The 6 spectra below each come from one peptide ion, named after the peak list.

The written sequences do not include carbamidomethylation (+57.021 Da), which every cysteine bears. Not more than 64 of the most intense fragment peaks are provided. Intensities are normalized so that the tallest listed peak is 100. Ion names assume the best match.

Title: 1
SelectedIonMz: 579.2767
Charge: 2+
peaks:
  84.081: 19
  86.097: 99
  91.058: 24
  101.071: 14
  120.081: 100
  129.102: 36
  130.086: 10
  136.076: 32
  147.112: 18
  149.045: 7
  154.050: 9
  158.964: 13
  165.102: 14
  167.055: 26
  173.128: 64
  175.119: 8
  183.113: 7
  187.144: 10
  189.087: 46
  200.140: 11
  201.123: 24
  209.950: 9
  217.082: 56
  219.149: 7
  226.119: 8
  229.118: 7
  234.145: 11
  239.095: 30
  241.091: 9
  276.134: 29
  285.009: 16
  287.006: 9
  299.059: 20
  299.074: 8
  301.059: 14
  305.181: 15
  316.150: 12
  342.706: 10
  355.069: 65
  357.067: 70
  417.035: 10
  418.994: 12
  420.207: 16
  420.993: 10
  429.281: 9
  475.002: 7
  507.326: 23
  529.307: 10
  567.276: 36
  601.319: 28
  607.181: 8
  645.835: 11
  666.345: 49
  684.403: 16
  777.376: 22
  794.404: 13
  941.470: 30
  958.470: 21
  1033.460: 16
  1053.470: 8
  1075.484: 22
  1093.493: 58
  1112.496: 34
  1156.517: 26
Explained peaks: 147.11 (y1), 234.15 (y2), 305.18 (y3), 420.21 (y4), 567.28 (y5), 666.35 (y6), 794.40 (y7), 941.47 (y8), 217.08 (b2), 129.10 (y1-18), 130.09 (y1-17), 777.38 (y7-17), 189.09 (a2), 84.08 (K-17 immonium), 101.07 (Q immonium), 120.08 (F immonium)
Best match: SEFQVFDASK
Confidence: very high
Other contenders: -
Formula: C52H76N12O18
Theoretical neutral mass: 1156.5401 Da

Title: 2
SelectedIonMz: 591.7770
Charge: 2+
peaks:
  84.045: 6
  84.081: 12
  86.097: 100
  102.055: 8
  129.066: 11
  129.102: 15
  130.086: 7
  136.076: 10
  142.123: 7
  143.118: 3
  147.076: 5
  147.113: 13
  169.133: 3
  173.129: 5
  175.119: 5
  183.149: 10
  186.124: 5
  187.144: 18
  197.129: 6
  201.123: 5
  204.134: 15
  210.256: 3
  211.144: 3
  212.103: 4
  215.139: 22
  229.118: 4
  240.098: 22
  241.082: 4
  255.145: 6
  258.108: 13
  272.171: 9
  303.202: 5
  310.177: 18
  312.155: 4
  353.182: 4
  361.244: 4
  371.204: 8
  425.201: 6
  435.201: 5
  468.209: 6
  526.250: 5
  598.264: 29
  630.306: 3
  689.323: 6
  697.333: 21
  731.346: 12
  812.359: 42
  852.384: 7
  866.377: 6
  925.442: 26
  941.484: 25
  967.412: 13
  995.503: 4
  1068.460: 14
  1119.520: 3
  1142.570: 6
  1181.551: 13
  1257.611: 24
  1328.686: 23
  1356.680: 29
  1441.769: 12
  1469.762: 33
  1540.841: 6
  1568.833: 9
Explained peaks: 175.12 (y1), 272.17 (y2), 435.20 (y3), 598.26 (y4), 697.33 (y5), 812.36 (y6), 925.44 (y7), 258.11 (b2), 255.15 (y2-17), 240.10 (b2-18), 241.08 (b2-17), 353.18 (b3-18), 468.21 (b4-18), 102.06 (a1), 201.12 (int(ID-28)), 229.12 (int(ID)), 84.05 (E-18 immonium), 86.10 (L/I immonium), 136.08 (Y immonium)
Best match: EQIDVYM[+31.9898]PR
Confidence: high
Other contenders: -
Formula: C50H79N13O18S
Theoretical neutral mass: 1181.5387 Da

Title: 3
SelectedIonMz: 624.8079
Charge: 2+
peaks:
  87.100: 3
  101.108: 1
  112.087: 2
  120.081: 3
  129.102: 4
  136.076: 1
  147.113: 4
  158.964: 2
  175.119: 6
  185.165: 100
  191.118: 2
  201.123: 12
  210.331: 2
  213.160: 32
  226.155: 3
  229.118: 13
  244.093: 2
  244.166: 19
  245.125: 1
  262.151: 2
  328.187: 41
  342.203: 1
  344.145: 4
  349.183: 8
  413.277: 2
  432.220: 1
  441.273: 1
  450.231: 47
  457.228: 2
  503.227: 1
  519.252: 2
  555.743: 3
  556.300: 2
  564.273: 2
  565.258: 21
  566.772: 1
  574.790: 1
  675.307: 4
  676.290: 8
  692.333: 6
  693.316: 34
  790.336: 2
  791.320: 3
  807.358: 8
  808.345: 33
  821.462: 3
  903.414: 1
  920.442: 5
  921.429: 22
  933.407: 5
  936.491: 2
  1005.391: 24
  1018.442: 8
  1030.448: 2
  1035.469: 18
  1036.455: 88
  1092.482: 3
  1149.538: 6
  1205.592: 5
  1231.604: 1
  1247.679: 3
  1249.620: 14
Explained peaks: 175.12 (y1), 262.15 (y2), 349.18 (y3), 450.23 (y4), 565.26 (y5), 693.32 (y6), 808.35 (y7), 921.43 (y8), 1036.46 (y9), 1149.54 (y10), 213.16 (b2), 328.19 (b3), 441.27 (b4), 556.30 (b5), 245.13 (y2-17), 432.22 (y4-18), 675.31 (y6-18), 676.29 (y6-17), 790.34 (y7-18), 791.32 (y7-17), 903.41 (y8-18), 1018.44 (y9-18), 185.17 (a2), 413.28 (a4), 201.12 (int(ID-28)), 229.12 (int(ID)), 244.09 (int(DQ)), 342.20 (int(IDL)), 344.15 (int(DLD)), 457.23 (int(IDLD)), 112.09 (R-17 immonium)
Best match: VIDLDQN[+0.9840]TSSR
Confidence: very high
Other contenders: -
Formula: C50H85N15O22
Theoretical neutral mass: 1247.5994 Da

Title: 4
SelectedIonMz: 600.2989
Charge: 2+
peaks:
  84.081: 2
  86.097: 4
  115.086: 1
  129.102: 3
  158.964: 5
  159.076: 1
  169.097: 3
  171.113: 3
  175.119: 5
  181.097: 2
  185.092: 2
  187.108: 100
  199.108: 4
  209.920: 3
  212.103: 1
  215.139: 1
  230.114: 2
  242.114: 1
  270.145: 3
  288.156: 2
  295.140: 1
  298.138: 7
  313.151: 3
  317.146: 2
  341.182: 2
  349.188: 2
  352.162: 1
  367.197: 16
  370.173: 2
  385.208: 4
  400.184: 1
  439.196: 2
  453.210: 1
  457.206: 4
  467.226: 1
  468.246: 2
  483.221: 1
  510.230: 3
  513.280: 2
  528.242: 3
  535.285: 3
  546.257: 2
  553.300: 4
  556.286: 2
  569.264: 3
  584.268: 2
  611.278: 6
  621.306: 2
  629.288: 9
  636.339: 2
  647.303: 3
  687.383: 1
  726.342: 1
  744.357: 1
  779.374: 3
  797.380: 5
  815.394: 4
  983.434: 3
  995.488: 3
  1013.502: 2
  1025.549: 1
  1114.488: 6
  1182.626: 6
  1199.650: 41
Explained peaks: 187.11 (y2), 288.16 (y3), 385.21 (y4), 553.30 (y6), 230.11 (b3), 546.26 (b7), 647.30 (b8), 744.36 (b9), 815.39 (b10), 1013.50 (b12), 169.10 (y2-18), 270.15 (y3-18), 367.20 (y4-18), 535.29 (y6-18), 636.34 (y7-18), 212.10 (b3-18), 313.15 (b4-18), 370.17 (b5-18), 457.21 (b6-18), 528.24 (b7-18), 629.29 (b8-18), 726.34 (b9-18), 797.38 (b10-18), 995.49 (b12-18), 159.08 (int(GT)), 171.11 (int(TP-28)), 181.10 (int(TP-18)), 199.11 (int(TP)), 317.15 (int(GTTG)), 341.18 (int(ATPA))
Best match: AGTTGSATPAPTPA
Confidence: very high
Other contenders: -
Formula: C50H82N14O20
Theoretical neutral mass: 1198.5830 Da

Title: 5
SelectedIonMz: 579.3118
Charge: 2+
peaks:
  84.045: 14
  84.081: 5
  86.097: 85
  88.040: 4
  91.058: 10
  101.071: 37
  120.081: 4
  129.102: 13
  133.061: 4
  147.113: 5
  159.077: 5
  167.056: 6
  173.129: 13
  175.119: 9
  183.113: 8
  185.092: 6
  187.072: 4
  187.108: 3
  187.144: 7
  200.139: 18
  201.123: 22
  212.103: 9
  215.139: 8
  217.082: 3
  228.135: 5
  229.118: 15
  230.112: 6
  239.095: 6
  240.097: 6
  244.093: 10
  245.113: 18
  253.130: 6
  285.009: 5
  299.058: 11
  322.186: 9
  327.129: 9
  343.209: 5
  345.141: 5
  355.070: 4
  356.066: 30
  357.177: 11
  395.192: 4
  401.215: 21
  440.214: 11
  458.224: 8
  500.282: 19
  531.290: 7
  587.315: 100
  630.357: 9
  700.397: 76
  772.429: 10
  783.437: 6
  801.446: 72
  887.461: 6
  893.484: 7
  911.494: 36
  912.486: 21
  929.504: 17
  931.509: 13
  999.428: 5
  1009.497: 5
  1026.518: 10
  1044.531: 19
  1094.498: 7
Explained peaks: 245.11 (y2), 401.22 (y3), 500.28 (y4), 587.32 (y5), 700.40 (y6), 801.45 (y7), 929.50 (y8), 1044.53 (y9), 229.12 (b2), 357.18 (b3), 458.22 (b4), 783.44 (y7-18), 911.49 (y8-18), 912.49 (y8-17), 1026.52 (y9-18), 440.21 (b4-18), 201.12 (a2), 187.11 (int(SV)), 187.14 (int(TL-28)), 212.10 (int(QT-18)), 215.14 (int(TL)), 230.11 (int(QT)), 244.09 (int(DQ)), 327.13 (int(DQT-18)), 343.21 (int(SVR)), 345.14 (int(DQT)), 84.05 (E-18 immonium), 86.10 (L/I immonium), 88.04 (D immonium), 101.07 (Q immonium)
Best match: LDQTLSVRPE
Confidence: very high
Other contenders: -
Formula: C49H84N14O18
Theoretical neutral mass: 1156.6088 Da

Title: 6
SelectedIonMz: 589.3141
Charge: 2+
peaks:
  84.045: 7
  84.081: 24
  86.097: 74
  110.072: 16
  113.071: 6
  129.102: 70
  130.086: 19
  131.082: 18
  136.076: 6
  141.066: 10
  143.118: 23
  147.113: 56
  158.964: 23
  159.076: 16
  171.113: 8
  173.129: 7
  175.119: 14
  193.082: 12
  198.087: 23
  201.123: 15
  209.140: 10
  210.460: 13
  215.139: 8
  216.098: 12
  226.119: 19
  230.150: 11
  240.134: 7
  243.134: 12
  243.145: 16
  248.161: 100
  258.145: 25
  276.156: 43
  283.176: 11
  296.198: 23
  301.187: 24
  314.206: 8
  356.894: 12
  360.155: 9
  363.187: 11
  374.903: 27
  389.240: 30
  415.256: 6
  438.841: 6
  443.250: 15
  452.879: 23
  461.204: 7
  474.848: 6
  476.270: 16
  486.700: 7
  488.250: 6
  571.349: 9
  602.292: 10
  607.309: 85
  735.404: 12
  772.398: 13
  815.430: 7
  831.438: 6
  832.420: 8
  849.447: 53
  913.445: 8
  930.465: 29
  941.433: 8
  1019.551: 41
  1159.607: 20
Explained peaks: 147.11 (y1), 248.16 (y2), 363.19 (y3), 607.31 (y5), 735.40 (y6), 849.45 (y7), 1019.55 (y9), 159.08 (b2), 216.10 (b3), 930.47 (b9), 129.10 (y1-18), 130.09 (y1-17), 230.15 (y2-18), 831.44 (y7-18), 832.42 (y7-17), 141.07 (b2-18), 198.09 (b3-18), 913.45 (b9-17), 131.08 (a2), 143.12 (int(GI-28)), 171.11 (int(GI)), 243.15 (int(NK)), 360.16 (int(PFD)), 461.20 (int(PFDT)), 488.25 (int(KPFD)), 84.08 (K-17 immonium), 86.10 (L/I immonium)
Best match: GTGINKPFDTK
Confidence: very high
Other contenders: -
Formula: C52H84N14O17
Theoretical neutral mass: 1176.6139 Da

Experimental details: Material from Candidatus Nitrosocaldus cavascurensis was analysed. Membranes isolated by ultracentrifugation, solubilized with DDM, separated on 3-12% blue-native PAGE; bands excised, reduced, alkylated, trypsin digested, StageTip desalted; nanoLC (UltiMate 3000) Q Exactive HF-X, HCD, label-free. Digestion enzyme: trypsin. Processing: isotope clusters collapsed and converted to charge 1; other peaks left as measured.